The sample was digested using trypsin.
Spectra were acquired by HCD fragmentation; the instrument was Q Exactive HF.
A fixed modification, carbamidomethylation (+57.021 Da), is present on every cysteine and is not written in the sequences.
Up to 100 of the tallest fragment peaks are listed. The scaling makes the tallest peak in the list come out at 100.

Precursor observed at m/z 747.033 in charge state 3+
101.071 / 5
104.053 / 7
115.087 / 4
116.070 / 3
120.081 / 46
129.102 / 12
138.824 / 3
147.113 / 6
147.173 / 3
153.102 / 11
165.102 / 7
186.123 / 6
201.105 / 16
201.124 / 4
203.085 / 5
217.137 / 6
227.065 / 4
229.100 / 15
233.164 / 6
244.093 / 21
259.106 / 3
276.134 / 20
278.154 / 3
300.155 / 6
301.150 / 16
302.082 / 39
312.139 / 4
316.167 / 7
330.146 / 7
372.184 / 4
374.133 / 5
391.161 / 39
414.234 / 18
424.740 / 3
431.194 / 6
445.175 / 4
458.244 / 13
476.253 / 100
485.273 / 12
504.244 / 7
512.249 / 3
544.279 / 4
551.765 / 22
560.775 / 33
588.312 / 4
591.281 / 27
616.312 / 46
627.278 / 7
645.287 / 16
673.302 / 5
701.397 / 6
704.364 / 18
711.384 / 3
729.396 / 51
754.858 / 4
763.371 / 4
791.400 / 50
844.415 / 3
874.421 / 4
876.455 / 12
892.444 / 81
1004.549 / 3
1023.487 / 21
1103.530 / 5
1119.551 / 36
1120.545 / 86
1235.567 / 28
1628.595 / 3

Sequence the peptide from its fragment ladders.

A neutral mass of 2238.077 Da follows from the precursor at m/z 747.033 with charge 3+.

y ions: C-terminus first, starting mass water plus a proton (19.018):
y1 147.113: +128.095 = K
y2 278.154: +131.041 = M
y4 476.253: +198.099 = a mass that would fit P + T
y5 591.281: +115.028 = D
y6 704.364: +113.083 = L/I
y7 791.400: +87.036 = S
y8 892.444: +101.044 = T
y9 1023.487: +131.043 = M
y10 1120.545: +97.058 = P
y11 1235.567: +115.022 = D
What remains between the final y ion and the whole peptide (MH+)? 1003.52 = an unread stretch

b ladder, starting at 1.007 for a proton, read from the N-terminus:
b2 186.123: +185.116 = a mass that would fit G + K
b3 301.150: +115.027 = D
b4 414.234: +113.084 = L/I
b5 485.273: +71.039 = A
b6 616.312: +131.039 = M
b7 729.396: +113.084 = L/I
b8 876.455: +147.059 = F
b10 1119.551: +243.096 = a mass that would fit D + Q, or E + N, or G + W

b 876.455 plus y 1235.567 differs from the neutral mass plus two protons by 128.07 = Q

So far the sequence reads {185.116}DLAMLFQDPMTSLD{198.099}MK, with masses in place of the unread parts. Each L may be isoleucine.

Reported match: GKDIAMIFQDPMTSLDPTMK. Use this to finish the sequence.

GK weighs 185.116, for the gap of 185.116.
PT weighs 198.100, for the gap of 198.099.
Its calculated mass is 2238.073 Da, and the precursor gives 2238.077.

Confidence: very strong
Annotation: [(101.071, "immonium Q"), (104.053, "immonium M"), (120.081, "immonium F"), (129.102, "y1-18"), (147.113, "y1"), (186.123, "b2"), (201.105, "int(PM-28)"), (201.124, "int(SL)"), (203.085, "int(AM)"), (229.100, "int(PM)"), (244.093, "int(QD)"), (276.134, "int(FQ)"), (278.154, "y2"), (300.155, "int(DIA)"), (301.150, "b3"), (312.139, "int(PMT-18)"), (316.167, "int(IAM)"), (330.146, "int(PMT)"), (391.161, "int(FQD)"), (414.234, "b4"), (431.194, "int(DIAM)"), (445.175, "int(DPMT)"), (458.244, "y4-18"), (476.253, "y4"), (485.273, "b5"), (504.244, "int(IFQD)"), (512.249, "y9^2+"), (551.765, "b10-17^2+"), (560.775, "y10^2+"), (591.281, "y5"), (616.312, "b6"), (645.287, "int(PMTSLD)"), (673.302, "y12-18^2+"), (701.397, "a7"), (704.364, "y6"), (711.384, "b7-18"), (729.396, "b7"), (791.400, "y7"), (876.455, "b8"), (892.444, "y8"), (1023.487, "y9"), (1119.551, "b10"), (1120.545, "y10"), (1235.567, "y11")]